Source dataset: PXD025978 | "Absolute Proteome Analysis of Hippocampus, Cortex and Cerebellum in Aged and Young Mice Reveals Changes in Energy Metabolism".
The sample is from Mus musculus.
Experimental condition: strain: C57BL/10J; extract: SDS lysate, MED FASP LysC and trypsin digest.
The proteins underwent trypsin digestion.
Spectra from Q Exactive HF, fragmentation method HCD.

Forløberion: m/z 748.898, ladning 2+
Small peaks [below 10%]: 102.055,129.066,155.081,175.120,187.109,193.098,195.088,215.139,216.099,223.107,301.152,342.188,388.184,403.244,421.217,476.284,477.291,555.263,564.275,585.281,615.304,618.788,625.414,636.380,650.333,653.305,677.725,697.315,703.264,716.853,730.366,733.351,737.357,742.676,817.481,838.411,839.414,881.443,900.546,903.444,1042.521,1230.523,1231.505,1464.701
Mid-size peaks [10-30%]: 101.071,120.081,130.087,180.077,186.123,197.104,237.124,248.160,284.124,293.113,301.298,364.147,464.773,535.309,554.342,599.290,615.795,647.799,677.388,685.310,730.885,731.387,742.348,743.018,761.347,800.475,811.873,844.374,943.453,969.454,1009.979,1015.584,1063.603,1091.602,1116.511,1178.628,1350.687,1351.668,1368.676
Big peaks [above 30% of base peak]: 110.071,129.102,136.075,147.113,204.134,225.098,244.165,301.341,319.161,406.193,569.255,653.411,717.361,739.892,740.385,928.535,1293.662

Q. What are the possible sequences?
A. QGRIVVFQYSDGK
Match probability: 99%

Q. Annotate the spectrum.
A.
| m/z | ion |
|---|---|
| 101.071 | a1 |
| 120.081 | immonium F |
| 129.102 | y1-H2O |
| 130.087 | y1-NH3 |
| 136.075 | immonium Y |
| 147.113 | y1 |
| 186.123 | y2-H2O |
| 187.109 | y2-NH3 |
| 204.134 | y2 |
| 301.152 | y3-H2O |
| 319.161 | y3 |
| 342.188 | b3 |
| 388.184 | y4-H2O |
| 406.193 | y4 |
| 464.773 | b8++ |
| 554.342 | b5 |
| 569.255 | y5 |
| 625.414 | a6 |
| 636.380 | b6-NH3 |
| 653.411 | b6 |
| 697.315 | y6 |
| 739.892 | prec-H2O++ |
| 740.385 | prec-NH3++ |
| 800.475 | b7 |
| 844.374 | y7 |
| 900.546 | a8 |
| 928.535 | b8 |
| 943.453 | y8 |
| 1042.521 | y9 |
| 1063.603 | a9 |
| 1091.602 | b9 |
| 1178.628 | b10 |
| 1293.662 | b11 |
| 1350.687 | b12 |

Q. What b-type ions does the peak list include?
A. b3, b5, b6, b7, b8, b9, b10, b11 and b12.